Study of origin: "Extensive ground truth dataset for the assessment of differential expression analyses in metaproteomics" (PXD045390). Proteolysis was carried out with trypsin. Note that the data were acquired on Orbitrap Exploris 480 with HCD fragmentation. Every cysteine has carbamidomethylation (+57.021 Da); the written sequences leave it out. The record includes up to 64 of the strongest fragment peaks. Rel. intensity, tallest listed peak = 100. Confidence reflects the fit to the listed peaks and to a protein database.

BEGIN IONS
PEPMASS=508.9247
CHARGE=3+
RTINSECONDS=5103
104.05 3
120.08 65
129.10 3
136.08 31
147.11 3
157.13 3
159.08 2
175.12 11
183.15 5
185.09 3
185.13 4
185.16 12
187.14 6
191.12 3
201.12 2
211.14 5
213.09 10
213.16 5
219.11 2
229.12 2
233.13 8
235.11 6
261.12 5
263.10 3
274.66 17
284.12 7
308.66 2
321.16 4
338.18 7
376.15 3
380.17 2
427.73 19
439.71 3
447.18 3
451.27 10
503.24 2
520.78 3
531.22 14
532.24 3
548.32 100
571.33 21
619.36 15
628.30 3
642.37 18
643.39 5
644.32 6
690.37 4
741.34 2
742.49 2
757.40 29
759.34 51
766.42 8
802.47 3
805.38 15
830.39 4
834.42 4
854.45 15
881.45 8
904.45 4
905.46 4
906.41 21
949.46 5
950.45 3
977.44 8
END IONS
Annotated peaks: 175.12 y1 | 338.18 y2 | 451.27 y3 | 548.32 y4 | 274.66 y4++ | 619.36 y5 | 766.42 y6 | 881.45 y7 | 644.32 b5 | 759.34 b6 | 380.17 b6++ | 906.41 b7 | 977.44 b8 | 321.16 y2-NH3 | 741.34 b6-H2O | 949.46 a8 | 183.15 int PL-CO | 191.12 int FA-CO | 201.12 int LD-CO | 211.14 int PL | 219.11 int FA | 229.12 int LD | 235.11 int DF-CO | 263.10 int DF | 104.05 imm(M) | 120.08 imm(F) | 136.08 imm(Y)
Rank 1: MRNELDFAPLYR [firm, 99%]
Modified residues: none
Molecular formula: C68H105N19O19S
Monoisotopic mass: 1523.7555 Da
Mass error: -2.1 ppm
Share of listed intensity explained: 61%
Bonds covered: 7 of 11
Stretches of unproven order: M1-L5
Probable co-eluting peptide: YPDAPWLR, charge 2, m/z 509.26; its peaks: 261.12 b2 | 376.15 b3 | 447.18 b4 | 571.33 y4 | 642.37 y5 | 757.40 y6 | 854.45 y7